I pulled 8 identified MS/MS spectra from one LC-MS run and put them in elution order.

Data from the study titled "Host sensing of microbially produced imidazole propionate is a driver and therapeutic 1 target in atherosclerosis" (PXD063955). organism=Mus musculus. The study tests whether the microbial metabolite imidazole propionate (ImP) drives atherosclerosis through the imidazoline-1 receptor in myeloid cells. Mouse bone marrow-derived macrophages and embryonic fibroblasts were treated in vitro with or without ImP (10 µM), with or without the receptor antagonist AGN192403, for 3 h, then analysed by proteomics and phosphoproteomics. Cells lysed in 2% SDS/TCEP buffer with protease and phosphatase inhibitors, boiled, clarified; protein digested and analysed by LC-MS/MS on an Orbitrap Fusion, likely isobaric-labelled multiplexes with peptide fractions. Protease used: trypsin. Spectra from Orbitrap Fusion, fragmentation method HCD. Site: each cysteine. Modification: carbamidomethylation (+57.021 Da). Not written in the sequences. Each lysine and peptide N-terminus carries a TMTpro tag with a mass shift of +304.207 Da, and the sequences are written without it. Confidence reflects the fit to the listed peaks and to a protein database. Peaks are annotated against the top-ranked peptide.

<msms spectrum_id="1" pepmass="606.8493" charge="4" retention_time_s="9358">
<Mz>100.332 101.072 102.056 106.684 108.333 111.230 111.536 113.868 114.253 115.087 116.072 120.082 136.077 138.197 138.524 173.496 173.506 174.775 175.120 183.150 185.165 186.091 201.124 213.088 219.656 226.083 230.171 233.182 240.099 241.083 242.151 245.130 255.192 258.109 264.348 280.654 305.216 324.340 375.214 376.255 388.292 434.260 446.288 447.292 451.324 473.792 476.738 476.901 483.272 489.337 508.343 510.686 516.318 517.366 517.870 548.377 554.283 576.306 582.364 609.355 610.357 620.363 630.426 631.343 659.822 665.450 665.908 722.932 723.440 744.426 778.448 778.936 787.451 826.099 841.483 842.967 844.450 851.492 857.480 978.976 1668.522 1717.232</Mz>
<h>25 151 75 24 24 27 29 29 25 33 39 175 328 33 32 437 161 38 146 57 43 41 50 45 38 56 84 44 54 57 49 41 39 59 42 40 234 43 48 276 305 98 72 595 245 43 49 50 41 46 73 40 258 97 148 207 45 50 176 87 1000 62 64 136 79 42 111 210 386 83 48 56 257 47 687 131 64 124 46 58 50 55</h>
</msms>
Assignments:
ion	m/z
Imm-Q	101.072
Imm-E	102.056
Imm-Y	136.077
y1	175.120
internal-QE-H2O	240.099
internal-LQ	242.151
internal-QE	258.109
intact tag	305.216
b1	376.255
b2	447.292
y4	516.318
internal-PLDEV	554.283
a3	582.364
b3	610.357
y5	631.343
y9^2	665.908
y10^2	722.932
b4	723.440
y6	744.426
y11-H2O^2	778.448
y11-NH3^2	778.936
y11^2	787.451
y7	841.483
y12-NH3^2	842.967
b5	851.492
Proposed sequence: AAYLQENGKPLDEVLR (very strong, 99%)
Theoretical neutral mass: 2423.3670 Da; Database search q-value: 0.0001; Neutral mass: 2423.368 Da

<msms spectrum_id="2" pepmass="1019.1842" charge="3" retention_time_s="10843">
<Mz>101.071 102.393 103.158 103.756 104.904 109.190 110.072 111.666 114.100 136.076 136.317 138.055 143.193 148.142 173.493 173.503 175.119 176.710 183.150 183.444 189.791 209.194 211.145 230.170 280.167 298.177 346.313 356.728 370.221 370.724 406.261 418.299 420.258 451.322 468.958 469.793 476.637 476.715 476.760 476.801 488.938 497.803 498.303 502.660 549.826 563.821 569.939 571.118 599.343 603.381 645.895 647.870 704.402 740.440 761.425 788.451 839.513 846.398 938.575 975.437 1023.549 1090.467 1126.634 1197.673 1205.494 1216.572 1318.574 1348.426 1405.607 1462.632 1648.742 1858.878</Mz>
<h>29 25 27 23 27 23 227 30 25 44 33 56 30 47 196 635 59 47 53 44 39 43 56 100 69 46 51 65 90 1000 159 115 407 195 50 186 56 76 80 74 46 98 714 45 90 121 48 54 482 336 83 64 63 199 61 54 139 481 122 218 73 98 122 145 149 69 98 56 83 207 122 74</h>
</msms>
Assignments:
ion	m/z
Imm-Q	101.071
Imm-H	110.072
y1	175.119
internal-PL-CO	183.150
internal-PL	211.145
internal-PLS-H2O	280.167
internal-PLS	298.177
b4^2	370.724
b1	418.299
b5^2	420.258
b6^2	469.793
b7^2	498.303
b8^2	563.821
b9^2	599.343
b3	603.381
b10^2	647.870
b11^2	704.402
b4	740.440
b13-H2O^2	788.451
b5	839.513
y8	846.398
b6	938.575
y9	975.437
y10	1090.467
b8	1126.634
b9	1197.673
y11	1205.494
y12	1318.574
y13	1405.607
y14	1462.632
y16	1648.742
y18	1858.878
Proposed sequence: LGQHVVGMAPLSVGSLDDEPGGETETR (very strong, 99%)
Theoretical neutral mass: 3054.5253 Da; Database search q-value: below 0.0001; Neutral mass: 3054.531 Da

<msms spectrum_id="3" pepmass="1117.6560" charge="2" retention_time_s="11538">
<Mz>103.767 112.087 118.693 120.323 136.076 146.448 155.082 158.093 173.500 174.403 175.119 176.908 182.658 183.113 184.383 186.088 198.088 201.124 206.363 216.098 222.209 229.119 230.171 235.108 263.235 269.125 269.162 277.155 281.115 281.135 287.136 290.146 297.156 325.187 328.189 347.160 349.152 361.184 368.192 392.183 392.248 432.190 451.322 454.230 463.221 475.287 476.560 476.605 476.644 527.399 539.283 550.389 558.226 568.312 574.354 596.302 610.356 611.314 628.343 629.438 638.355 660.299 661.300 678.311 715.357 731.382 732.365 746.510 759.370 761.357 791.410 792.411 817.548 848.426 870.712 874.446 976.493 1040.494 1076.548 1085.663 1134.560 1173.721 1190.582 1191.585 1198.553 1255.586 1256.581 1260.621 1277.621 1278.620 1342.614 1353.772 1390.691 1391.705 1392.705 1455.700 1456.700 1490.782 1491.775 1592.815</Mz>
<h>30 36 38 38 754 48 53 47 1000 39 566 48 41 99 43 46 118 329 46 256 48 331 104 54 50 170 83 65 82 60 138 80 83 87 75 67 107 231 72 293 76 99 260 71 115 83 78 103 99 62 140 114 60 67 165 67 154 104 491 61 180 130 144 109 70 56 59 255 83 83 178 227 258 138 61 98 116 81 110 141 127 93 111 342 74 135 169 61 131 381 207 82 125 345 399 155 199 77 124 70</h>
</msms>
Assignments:
ion	m/z
b1	392.248
y1	451.322
b2-CH4SO	475.287
b2	539.283
y2	550.389
b3-CH4SO	574.354
a3	610.356
b3	638.355
y4	746.510
y5	817.548
precursor-CH4SO^2	1085.663
y8	1173.721
b10-CH4SO	1353.772
Proposed sequence: SM(ox)VPVQVQLDAPVVK (strong, 90%)
Theoretical neutral mass: 2233.3001 Da; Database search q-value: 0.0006; Neutral mass: 2233.297 Da

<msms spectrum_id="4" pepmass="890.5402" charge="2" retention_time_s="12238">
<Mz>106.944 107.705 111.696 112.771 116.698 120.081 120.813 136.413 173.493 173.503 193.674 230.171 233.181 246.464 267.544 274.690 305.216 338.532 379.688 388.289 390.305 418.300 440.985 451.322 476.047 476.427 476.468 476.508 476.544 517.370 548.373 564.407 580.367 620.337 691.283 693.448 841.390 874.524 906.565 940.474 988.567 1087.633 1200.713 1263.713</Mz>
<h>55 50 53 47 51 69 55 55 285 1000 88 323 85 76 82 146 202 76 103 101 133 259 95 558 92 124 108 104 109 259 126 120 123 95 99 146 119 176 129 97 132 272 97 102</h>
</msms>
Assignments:
ion	m/z
intact tag	305.216
a1	390.305
b1	418.300
y1	451.322
b2	517.370
y2	580.367
y3	693.448
b5	874.524
y5	906.565
b6	988.567
b7	1087.633
b8	1200.713
y8	1263.713
Proposed sequence: LVLEDNVLEK (very strong, 99%)
Theoretical neutral mass: 1779.0639 Da; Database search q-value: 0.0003; Neutral mass: 1779.066 Da

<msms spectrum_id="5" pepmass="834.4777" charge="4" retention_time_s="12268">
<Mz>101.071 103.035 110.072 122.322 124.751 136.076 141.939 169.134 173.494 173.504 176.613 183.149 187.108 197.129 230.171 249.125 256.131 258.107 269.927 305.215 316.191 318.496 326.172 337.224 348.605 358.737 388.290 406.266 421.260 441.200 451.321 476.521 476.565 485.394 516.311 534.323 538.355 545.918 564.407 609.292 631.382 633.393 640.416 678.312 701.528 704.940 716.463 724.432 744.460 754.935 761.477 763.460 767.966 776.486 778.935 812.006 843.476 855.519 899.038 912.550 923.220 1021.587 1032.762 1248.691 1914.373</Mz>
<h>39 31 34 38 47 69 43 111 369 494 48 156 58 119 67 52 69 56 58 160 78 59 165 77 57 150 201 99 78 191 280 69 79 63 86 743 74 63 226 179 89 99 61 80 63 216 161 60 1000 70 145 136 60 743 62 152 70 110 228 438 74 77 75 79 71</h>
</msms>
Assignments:
ion	m/z
Imm-Q	101.071
internal-PV-CO	169.134
internal-SV	187.108
internal-PV	197.129
intact tag	305.215
internal-PVE	326.172
b1	406.266
internal-PVED	441.200
y1	451.321
b2-H2O	516.311
b2	534.323
y2	564.407
internal-PAPVED	609.292
internal-EAK	633.393
y6^2	640.416
y7^2	704.940
a4	716.463
b4	744.460
y8^2	761.477
y4	776.486
y9^2	812.006
y10^2	855.519
y11^2	899.038
b6	912.550
Proposed sequence: TQPIPAPVEDSVSSTIEAKPDLK (very strong, 99%)
Theoretical neutral mass: 3333.8853 Da; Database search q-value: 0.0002; Neutral mass: 3333.882 Da

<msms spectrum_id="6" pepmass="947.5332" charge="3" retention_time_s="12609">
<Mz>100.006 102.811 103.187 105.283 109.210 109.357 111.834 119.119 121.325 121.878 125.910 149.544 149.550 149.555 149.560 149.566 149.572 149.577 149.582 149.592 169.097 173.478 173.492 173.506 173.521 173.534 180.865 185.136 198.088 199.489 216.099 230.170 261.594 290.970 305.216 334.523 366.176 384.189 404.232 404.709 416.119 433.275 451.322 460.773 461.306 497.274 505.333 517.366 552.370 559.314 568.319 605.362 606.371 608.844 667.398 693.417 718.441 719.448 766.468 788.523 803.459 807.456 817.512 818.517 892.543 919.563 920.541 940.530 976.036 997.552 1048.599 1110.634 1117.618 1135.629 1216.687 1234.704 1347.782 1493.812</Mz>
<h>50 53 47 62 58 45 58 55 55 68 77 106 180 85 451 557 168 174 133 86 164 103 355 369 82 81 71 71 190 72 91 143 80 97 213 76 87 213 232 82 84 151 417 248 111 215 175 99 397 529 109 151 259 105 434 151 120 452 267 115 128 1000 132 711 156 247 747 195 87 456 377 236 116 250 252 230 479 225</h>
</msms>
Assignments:
ion	m/z
internal-PA	169.097
internal-QS-H2O	198.088
internal-QS	216.099
intact tag	305.216
internal-PASQ	384.189
y1	451.322
internal-PASQL	497.274
b2	505.333
y2	552.370
y3	667.398
b4	693.417
y4	766.468
b6	807.456
a7	892.543
b7	920.541
y6	940.530
y7	997.552
b8	1048.599
y8	1110.634
b9-H2O	1117.618
b9	1135.629
b10-H2O	1216.687
b10	1234.704
b11	1347.782
y12	1493.812
Proposed sequence: TVTSGGIQSVLPASQLGSSVDTK (very strong, 99%)
Theoretical neutral mass: 2839.5788 Da; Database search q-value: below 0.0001; Neutral mass: 2839.578 Da

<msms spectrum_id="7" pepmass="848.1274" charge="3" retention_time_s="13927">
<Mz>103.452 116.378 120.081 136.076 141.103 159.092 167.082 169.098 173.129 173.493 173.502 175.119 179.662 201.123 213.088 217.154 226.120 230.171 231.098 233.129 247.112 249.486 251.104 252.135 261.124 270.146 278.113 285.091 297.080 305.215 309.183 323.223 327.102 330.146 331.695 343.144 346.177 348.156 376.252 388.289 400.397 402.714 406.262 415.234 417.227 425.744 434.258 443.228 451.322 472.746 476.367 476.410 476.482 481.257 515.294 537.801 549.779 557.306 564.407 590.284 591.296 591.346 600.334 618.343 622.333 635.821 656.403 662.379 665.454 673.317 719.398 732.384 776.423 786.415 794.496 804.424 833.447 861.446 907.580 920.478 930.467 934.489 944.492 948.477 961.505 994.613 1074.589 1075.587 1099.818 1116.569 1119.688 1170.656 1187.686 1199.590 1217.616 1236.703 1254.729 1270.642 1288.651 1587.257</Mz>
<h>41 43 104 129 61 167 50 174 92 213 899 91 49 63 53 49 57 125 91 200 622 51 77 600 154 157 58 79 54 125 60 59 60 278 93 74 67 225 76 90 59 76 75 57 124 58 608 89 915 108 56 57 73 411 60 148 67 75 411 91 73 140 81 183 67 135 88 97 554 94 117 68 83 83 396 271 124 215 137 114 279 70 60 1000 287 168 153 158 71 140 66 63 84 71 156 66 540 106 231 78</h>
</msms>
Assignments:
ion	m/z
Imm-Y	136.076
internal-PA-CO	141.103
Imm-W	159.092
internal-PA	169.098
internal-SL-CO	173.129
internal-SL	201.123
internal-ET-H2O	213.088
internal-ET	231.098
internal-PY-CO	233.129
internal-YS	251.104
internal-PAT-H2O	252.135
internal-PY	261.124
internal-PAT	270.146
intact tag	305.215
internal-PYS-H2O	330.146
internal-PYS	348.156
a1	406.262
b1	434.258
y1	451.322
y2	564.407
internal-PYSLE	590.284
b3-H2O	600.334
b3	618.343
y3	665.454
b4-H2O	786.415
y4	794.496
b4	804.424
a5	833.447
b5	861.446
y5	907.580
a6	920.478
b6-H2O	930.467
b6	948.477
y6	994.613
b8	1116.569
b9	1217.616
y8	1254.729
b10-H2O	1270.642
b10	1288.651
Proposed sequence: EPSWGSPATAPYSLETLK (very strong, 99%)
Theoretical neutral mass: 2541.3612 Da; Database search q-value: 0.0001; Neutral mass: 2541.360 Da

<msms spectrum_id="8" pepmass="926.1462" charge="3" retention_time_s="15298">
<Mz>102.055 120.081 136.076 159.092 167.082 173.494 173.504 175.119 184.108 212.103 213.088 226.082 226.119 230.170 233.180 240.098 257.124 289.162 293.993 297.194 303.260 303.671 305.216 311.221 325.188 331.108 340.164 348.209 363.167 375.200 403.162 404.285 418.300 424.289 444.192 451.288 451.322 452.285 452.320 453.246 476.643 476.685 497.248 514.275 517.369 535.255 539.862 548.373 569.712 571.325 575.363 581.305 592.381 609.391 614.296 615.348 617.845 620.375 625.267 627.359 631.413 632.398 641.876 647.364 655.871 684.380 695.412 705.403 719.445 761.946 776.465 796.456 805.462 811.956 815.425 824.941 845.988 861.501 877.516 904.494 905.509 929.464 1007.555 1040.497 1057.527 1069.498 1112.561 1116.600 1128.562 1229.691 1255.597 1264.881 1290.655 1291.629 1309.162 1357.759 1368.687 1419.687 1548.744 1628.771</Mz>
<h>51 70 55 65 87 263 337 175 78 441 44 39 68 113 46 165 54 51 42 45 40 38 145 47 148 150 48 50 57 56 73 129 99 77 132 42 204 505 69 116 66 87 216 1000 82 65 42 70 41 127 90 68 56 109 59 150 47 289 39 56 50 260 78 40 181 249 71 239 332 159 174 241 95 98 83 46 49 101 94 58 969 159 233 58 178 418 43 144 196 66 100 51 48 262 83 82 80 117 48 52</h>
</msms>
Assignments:
ion	m/z
Imm-E	102.055
Imm-F	120.081
Imm-Y	136.076
y1	175.119
internal-PN-CO	184.108
internal-PN	212.103
internal-PQ	226.119
internal-QQ	257.124
y2	289.162
intact tag	305.216
internal-PNI	325.188
internal-PQN	340.164
internal-QYA	363.167
a1	424.289
b1	452.285
internal-PNIQ	453.246
y4-NH3	497.248
y4	514.275
internal-PNIQQ	581.305
a3	592.381
b3	620.375
y5	627.359
y6	684.380
b4	719.445
b5	776.465
y7	815.425
a6	877.516
b6	905.509
y8	929.464
y9-NH3	1040.497
y9	1057.527
b8	1116.600
y10	1128.562
b9	1229.691
y11	1291.629
b10	1357.759
y12	1419.687
Proposed sequence: FPAVGEPNIQQYAQNMGLPQNR (very strong, 99%)
Theoretical neutral mass: 2775.4087 Da; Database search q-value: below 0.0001; Neutral mass: 2775.417 Da